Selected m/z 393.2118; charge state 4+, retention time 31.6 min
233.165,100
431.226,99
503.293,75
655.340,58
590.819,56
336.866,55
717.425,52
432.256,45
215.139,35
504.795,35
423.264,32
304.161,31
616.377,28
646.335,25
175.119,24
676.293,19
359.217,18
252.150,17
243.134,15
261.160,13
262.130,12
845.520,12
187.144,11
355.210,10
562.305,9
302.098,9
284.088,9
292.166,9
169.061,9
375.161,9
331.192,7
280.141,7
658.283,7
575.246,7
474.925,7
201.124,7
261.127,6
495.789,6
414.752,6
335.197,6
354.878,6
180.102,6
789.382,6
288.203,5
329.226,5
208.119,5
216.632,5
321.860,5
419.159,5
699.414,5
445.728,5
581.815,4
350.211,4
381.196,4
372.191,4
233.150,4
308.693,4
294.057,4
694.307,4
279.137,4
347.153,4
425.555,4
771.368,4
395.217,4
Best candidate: FIEGDYKTIAKER (0.99)
Molecular formula: C71H112N18O22
Calculated mass: 1568.8199 Da
Bond coverage: 12 of 12
Protein match: Endophilin-B1 (SH3GLB1, Q9Y371)
Position in protein: 150-162
Observed mass: 1568.818 Da
Interpreted peaks:
y1	175.119
y2	304.161
y3	432.256
y3++	216.632
y4	503.293
y4++	252.150
y5	616.377
y5++	308.693
y6	717.425
y6++	359.217
y7	845.520
y7++	423.264
y8++	504.795
y8+++	336.866
y9++	562.305
y10++	590.819
y11++	655.340
y12+++	474.925
b2	261.160
y3-NH3++	208.119
y6-H2O	699.414
y6-H2O++	350.211
y7-NH3++	414.752
y8-H2O++	495.789
y10-H2O++	581.815
y11-H2O++	646.335
b3-H2O	372.191
a2	233.165
int TI-CO	187.144
int TI	215.139
int IE	243.134
int EGD-H2O	284.088
int YK	292.166
int EGD	302.098

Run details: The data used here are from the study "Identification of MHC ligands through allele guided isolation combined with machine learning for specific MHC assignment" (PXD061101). The origin of the sample is Homo sapiens. Conditions of this sample: strain: LP-1; material: cell line MHC class I immunopeptides; extract: sequential acetonitrile elution (mix). The workflow contained no protease digestion step. MS2 spectra: HCD, acquired on Q Exactive.